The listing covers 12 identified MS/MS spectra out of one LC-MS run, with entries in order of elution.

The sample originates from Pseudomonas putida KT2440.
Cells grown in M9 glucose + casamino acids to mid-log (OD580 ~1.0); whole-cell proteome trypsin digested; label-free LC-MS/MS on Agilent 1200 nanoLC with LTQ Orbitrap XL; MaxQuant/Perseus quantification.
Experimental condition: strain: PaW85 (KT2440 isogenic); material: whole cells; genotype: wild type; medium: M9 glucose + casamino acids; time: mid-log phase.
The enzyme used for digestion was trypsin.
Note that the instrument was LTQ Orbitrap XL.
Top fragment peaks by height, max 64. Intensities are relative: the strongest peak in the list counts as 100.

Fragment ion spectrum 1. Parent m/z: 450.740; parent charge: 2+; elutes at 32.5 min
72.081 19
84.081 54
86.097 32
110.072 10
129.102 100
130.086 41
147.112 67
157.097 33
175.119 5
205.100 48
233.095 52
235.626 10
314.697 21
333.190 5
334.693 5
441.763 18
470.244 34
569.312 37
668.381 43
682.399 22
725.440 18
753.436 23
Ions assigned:
72.081 → imm. V
110.072 → imm. H
175.119 → y1
205.100 → a2
233.095 → b2
235.626 → y4²⁺
333.190 → y3
334.693 → y6²⁺
470.244 → y4
569.312 → y5
668.381 → y6
Rank 1: TMVVHGTR
Confidence in the match: 99%
Mods: none
Chemical formula: C37H65N13O11S
Monoisotopic mass: 899.4647 Da

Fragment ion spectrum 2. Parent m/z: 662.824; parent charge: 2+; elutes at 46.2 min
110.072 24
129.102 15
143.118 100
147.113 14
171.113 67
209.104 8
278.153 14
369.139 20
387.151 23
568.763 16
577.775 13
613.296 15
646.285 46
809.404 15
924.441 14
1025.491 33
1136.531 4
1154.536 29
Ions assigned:
129.102 → y1-H2O
143.118 → a2
147.113 → y1
171.113 → b2
568.763 → y10-H2O²⁺
577.775 → y10²⁺
924.441 → y8
1025.491 → y9
1136.531 → y10-H2O
1154.536 → y10
Rank 1: AVETDFSQDGKK
Confidence in the match: 90%
Mods: none
Chemical formula: C56H89N15O22
Monoisotopic mass: 1323.6307 Da

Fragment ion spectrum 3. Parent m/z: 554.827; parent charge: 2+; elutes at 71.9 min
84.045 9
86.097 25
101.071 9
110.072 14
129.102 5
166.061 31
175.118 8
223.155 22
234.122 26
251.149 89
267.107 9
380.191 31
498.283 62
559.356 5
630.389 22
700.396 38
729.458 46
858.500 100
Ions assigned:
84.045 → imm. E-H2O
86.097 → imm. L/I
110.072 → imm. H
175.118 → y1
223.155 → a2
251.149 → b2
267.107 → int HE
380.191 → b3
498.283 → y9²⁺
559.356 → y5
630.389 → y6
729.458 → y7
858.500 → y8
Rank 1: LHEVAATVLR
Confidence in the match: 99%
Mods: none
Chemical formula: C49H85N15O14
Monoisotopic mass: 1107.6400 Da

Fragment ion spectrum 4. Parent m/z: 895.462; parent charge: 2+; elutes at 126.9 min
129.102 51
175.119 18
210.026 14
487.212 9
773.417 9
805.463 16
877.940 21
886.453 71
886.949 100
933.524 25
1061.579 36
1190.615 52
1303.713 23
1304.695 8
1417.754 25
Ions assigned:
175.119 → y1
487.212 → b4
773.417 → y13²⁺
805.463 → y7
886.453 → p-H2O²⁺
886.949 → p-NH3²⁺
933.524 → y8
1061.579 → y9
1190.615 → y10
1303.713 → y11
1417.754 → y12
Rank 1: EDKNLEQQTTMALIR
Confidence in the match: 99%
Mods: none
Chemical formula: C74H128N22O27S
Monoisotopic mass: 1788.9040 Da

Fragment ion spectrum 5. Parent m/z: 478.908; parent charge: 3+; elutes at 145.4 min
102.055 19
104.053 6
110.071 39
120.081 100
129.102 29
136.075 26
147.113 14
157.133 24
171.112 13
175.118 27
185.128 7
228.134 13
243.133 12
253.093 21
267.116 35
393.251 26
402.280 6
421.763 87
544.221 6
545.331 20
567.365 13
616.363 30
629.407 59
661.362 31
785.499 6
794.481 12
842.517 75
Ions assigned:
102.055 → imm. E
120.081 → imm. F
129.102 → y1-H2O
147.113 → y1
243.133 → b2
544.221 → b5
545.331 → y5
616.363 → y6
Rank 1: LEEGDFQAGDLIK
Confidence in the match: 90%
Mods: none
Chemical formula: C63H99N15O23
Monoisotopic mass: 1433.7038 Da

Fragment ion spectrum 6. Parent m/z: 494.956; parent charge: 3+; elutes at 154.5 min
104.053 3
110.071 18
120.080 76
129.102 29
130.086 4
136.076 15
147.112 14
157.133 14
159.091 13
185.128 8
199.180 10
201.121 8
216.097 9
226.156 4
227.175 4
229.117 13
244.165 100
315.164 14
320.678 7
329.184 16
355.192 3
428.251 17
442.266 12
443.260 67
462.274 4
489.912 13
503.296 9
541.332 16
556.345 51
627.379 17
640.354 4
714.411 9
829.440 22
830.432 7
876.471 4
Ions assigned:
129.102 → y1-H2O
130.086 → y1-NH3
147.112 → y1
157.133 → int AL-CO
185.128 → int AL
199.180 → int LL-CO
201.121 → int ID-CO
216.097 → int SQ
226.156 → y2-H2O
227.175 → int LL
229.117 → int ID
244.165 → y2
315.164 → b3
428.251 → b4
442.266 → int SQLL
443.260 → y4
541.332 → b5
556.345 → y5
627.379 → y6
714.411 → y7
829.440 → y8
Rank 1: VSQLLIDSALAQPK
Confidence in the match: 99%
Mods: none
Chemical formula: C66H115N17O21
Monoisotopic mass: 1481.8453 Da

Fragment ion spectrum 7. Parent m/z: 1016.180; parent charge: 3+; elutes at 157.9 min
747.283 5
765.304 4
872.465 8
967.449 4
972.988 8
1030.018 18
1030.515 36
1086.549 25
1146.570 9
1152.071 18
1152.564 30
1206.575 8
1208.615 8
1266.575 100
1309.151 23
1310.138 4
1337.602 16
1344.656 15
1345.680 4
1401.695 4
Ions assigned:
972.988 → y19²⁺
1030.018 → y20²⁺
1030.515 → y20²⁺ M+1
1086.549 → y21²⁺
1152.071 → y22²⁺
1152.564 → y22²⁺ M+1
1208.615 → y23²⁺
1309.151 → y25²⁺
1344.656 → y26²⁺
1345.680 → b14
1401.695 → y13
Rank 1: SGITASNLMINGVSAQTLSANAANEREQAK
Confidence in the match: 90%
Mods: none
Chemical formula: C124H212N40O47S
Monoisotopic mass: 3045.5149 Da

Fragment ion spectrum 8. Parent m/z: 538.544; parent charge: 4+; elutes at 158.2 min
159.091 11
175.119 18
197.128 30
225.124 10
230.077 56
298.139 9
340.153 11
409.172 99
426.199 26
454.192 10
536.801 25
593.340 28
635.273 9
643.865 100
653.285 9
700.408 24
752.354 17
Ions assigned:
175.119 → y1
298.139 → int PEA
536.801 → y9²⁺
593.340 → y10²⁺
635.273 → b6-H2O
643.865 → y11²⁺
653.285 → b6
700.408 → y12²⁺
752.354 → b7
Rank 1: ADEHTVVITLSRPEAPFLR
Confidence in the match: 90%
Mods: none
Chemical formula: C96H155N27O29
Monoisotopic mass: 2150.1484 Da

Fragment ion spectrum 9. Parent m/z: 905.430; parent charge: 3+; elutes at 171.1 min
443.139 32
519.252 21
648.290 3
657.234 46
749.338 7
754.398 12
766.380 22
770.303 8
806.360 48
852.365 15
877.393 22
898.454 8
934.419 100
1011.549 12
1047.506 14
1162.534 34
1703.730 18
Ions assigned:
443.139 → int PDDD
519.252 → y5
648.290 → y6
657.234 → int PDDDVD
749.338 → y7
806.360 → y8
852.365 → y17²⁺
877.393 → y9
898.454 → b9
934.419 → y10
1011.549 → b10
1047.506 → y11
1162.534 → y12
1703.730 → y17
Rank 1: QNLDISVGALPDDDVDIGAGTEGSAER
Confidence in the match: 90%
Mods: none
Chemical formula: C111H180N32O47
Monoisotopic mass: 2713.2679 Da

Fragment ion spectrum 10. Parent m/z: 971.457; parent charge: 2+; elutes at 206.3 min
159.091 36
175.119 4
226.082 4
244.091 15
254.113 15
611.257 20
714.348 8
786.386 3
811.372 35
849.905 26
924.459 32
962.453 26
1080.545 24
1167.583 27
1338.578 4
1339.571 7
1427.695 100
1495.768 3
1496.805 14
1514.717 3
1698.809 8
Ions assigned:
175.119 → y1
226.082 → b2-H2O
244.091 → b2
611.257 → y4
714.348 → y12²⁺
811.372 → y6
849.905 → y15²⁺
924.459 → y7
962.453 → p-H2O²⁺
1080.545 → y9
1167.583 → y10
1427.695 → y12
1514.717 → y13
1698.809 → y15
Rank 1: QDPSSPYSGVISIFC[Carbamidomethyl]ER
Confidence in the match: 99%
Mods: carbamidomethylation on C15
Chemical formula: C84H128N22O29S
Monoisotopic mass: 1940.8938 Da

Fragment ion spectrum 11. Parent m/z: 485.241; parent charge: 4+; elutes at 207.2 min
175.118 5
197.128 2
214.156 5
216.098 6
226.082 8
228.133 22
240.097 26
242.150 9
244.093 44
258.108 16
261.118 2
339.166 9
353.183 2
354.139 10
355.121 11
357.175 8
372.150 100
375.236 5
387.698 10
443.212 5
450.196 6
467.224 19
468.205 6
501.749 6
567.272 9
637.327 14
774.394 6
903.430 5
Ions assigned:
175.118 → y1
375.236 → y3
387.698 → y6²⁺
443.212 → y7-H2O²⁺
501.749 → y8²⁺
567.272 → y9²⁺
637.327 → y5
774.394 → y6
903.430 → y7
Rank 1: EKFSLAEMVEHFDLSR
Confidence in the match: 90%
Mods: none
Chemical formula: C86H132N22O27S
Monoisotopic mass: 1936.9353 Da

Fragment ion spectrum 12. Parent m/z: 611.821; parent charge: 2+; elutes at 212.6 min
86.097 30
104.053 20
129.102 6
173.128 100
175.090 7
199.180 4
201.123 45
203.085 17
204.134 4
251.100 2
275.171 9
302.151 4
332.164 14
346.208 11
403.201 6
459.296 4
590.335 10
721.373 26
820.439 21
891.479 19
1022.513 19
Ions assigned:
86.097 → imm. L/I
104.053 → imm. M
129.102 → y1-H2O
173.128 → a2
175.090 → int MA-CO
201.123 → b2
203.085 → int MA
204.134 → y2
275.171 → y3
302.151 → int MAV
332.164 → b3
346.208 → y4
403.201 → b4
459.296 → y5
590.335 → y6
721.373 → y7
820.439 → y8
891.479 → y9
1022.513 → y10
Rank 1: SIMAVMMLAAGK
Confidence in the match: 99%
Mods: none
Chemical formula: C52H95N13O14S3
Monoisotopic mass: 1221.6284 Da